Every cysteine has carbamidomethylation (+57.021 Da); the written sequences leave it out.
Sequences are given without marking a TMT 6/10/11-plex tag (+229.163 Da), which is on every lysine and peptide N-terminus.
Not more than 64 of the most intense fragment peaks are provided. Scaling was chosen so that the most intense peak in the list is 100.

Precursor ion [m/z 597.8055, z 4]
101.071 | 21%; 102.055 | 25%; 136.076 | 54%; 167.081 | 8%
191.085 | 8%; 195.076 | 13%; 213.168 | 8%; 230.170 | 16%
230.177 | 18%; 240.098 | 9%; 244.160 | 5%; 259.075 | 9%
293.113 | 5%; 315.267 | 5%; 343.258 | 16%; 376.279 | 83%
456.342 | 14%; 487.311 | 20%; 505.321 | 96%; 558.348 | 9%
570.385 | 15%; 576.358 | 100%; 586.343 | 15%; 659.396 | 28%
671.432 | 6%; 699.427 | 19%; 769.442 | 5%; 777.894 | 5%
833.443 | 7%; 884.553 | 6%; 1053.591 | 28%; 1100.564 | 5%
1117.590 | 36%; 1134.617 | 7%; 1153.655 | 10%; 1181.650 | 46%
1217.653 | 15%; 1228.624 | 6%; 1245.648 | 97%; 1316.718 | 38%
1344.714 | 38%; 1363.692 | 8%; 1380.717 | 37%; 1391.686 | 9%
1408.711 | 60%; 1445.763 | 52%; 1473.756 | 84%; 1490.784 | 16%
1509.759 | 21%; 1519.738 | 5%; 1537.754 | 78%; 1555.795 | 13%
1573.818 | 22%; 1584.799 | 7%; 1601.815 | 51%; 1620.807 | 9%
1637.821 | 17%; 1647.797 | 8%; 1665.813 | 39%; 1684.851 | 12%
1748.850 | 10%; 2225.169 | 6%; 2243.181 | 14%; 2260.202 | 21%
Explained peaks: 101.071 [imm. Q] | 102.055 [imm. E] | 136.076 [imm. Y] | 230.170 [cleaved tag] | 244.160 [y2-H2O++] | 293.113 [YE internal] | 343.258 [b1+] | 376.279 [y1+] | 456.342 [b2+] | 487.311 [y2-H2O+] | 505.321 [y2+] | 558.348 [y3-H2O+] | 570.385 [b3+] | 576.358 [y3+] | 659.396 [y4-CH4SO+] | 671.432 [a4+] | 699.427 [b4+] | 833.443 [y5-H2O+] | 1053.591 [b7-CH4SO+] | 1100.564 [b7-NH3+] | 1117.590 [b7+] | 1181.650 [b8-CH4SO+] | 1217.653 [a8+] | 1228.624 [b8-NH3+] | 1245.648 [b8+] | 1344.714 [b9-CH4SO+] | 1380.717 [a9+] | 1391.686 [b9-NH3+] | 1408.711 [b9+] | 1473.756 [b10-CH4SO+] | 1509.759 [a10+] | 1519.738 [b10-H2O+] | 1537.754 [b10+] | 1601.815 [b11-CH4SO+] | 1637.821 [a11+] | 1647.797 [b11-H2O+] | 1665.813 [b11+] | 1748.850 [b12-CH4SO+]
Proposed peptide: ILNEM[+15.9949]RDQYEQM[+15.9949]AEK
Conf.: very high
Alternatives: nothing close
Elemental formula: C95[13C]8H168N24[15N]2O34S2
Explained intensity: 78%
Bonds covered: 12 of 14
Protein: Keratin, type I cytoskeletal 16 (KRT16, P08779)
Neutral mass: 2387.193 Da
Order taken from the database: M5-D7

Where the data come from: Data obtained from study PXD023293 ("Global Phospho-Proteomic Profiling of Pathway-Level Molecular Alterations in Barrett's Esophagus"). Source species: Homo sapiens. Sample conditions: material: esophageal biopsy; multiplexed: Barrett's esophagus, paired adjacent normal and non-Barrett's control biopsies. Cleavage enzyme: trypsin. For these measurements the instrument was Q Exactive HF-X. The software merged each recognised isotope cluster into one peak at charge 1.